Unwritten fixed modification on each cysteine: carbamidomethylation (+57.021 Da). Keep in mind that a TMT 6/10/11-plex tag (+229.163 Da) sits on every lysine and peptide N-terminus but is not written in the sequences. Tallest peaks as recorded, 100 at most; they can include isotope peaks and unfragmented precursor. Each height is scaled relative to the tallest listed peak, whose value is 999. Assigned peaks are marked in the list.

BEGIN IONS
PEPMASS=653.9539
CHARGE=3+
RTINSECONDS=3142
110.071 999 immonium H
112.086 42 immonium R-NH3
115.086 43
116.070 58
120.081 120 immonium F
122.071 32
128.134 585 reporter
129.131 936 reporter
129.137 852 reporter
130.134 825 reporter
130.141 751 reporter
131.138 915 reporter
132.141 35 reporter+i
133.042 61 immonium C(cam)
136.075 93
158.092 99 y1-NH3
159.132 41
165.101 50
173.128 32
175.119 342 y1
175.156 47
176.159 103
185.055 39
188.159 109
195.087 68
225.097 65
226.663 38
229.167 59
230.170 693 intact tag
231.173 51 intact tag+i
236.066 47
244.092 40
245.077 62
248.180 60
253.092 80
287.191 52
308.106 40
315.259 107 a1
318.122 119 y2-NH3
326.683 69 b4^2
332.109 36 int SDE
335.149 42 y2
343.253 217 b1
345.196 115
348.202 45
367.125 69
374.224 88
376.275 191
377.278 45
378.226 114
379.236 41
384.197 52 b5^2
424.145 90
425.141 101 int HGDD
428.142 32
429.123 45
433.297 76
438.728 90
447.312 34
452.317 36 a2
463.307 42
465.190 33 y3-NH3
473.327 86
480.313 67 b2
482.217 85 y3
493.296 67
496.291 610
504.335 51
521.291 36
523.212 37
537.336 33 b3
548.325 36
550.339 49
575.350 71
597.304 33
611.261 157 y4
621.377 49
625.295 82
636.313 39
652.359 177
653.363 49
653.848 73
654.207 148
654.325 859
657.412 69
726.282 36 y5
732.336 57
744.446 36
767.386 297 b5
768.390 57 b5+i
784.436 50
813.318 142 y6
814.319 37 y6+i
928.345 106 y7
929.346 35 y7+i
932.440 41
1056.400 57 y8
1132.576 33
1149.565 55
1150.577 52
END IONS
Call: LHGDDHQDSDEFCR (99%)
Calculated monoisotopic mass: 1958.8380 Da; Bonds covered: 13 of 13; From protein: FAS-associated factor 2 (FAF2, Q96CS3); Position in protein: 177-190; Organism: Homo sapiens; Precursor neutral mass: 1958.840 Da; Cleavage: one end was not made by the enzyme; Order not shown by the fragments: none

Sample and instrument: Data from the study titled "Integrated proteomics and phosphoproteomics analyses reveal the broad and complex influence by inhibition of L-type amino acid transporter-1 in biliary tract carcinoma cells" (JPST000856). organism=Homo sapiens. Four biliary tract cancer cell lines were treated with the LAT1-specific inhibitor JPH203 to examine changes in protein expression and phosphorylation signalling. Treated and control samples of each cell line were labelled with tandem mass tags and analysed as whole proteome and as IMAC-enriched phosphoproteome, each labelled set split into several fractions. The sample: strain: KKU-100; material: biliary tract cancer cells; extract: whole proteome. Protease: trypsin. Data were collected on Q Exactive.